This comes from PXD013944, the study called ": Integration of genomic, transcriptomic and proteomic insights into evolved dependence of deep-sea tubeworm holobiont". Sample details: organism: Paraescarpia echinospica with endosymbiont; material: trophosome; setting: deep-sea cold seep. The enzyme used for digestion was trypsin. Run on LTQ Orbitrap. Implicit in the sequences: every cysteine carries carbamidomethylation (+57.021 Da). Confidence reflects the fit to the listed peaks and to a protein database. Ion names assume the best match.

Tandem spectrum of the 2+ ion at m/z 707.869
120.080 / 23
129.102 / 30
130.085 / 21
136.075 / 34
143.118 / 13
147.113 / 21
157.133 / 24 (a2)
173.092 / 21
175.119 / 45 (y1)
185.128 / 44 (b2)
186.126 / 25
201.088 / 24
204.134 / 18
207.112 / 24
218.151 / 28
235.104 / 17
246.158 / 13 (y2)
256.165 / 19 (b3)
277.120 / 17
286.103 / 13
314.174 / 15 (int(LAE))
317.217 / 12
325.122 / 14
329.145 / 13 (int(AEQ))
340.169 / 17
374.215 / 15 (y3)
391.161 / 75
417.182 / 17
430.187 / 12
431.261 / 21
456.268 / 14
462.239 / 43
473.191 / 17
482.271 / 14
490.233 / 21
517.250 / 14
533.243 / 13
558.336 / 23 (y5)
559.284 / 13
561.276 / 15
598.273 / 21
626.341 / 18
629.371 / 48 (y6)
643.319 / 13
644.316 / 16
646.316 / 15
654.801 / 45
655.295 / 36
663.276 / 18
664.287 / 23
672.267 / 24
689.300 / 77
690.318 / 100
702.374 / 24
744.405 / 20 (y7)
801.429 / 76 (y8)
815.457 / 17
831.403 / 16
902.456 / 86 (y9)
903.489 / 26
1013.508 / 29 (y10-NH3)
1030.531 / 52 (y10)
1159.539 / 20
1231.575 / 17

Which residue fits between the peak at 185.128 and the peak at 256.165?
Gap of 71.037 observed, consistent with residue mass 71.037 for alanine (A).

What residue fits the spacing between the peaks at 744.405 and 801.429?
The two peaks differ by 57.024; this matches glycine (G), residue mass 57.021.

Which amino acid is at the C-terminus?
The residue is arginine (R).

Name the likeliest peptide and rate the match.
ALAEQTGDAALQAR
Reliability: almost certain, 99%

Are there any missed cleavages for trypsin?
No, none.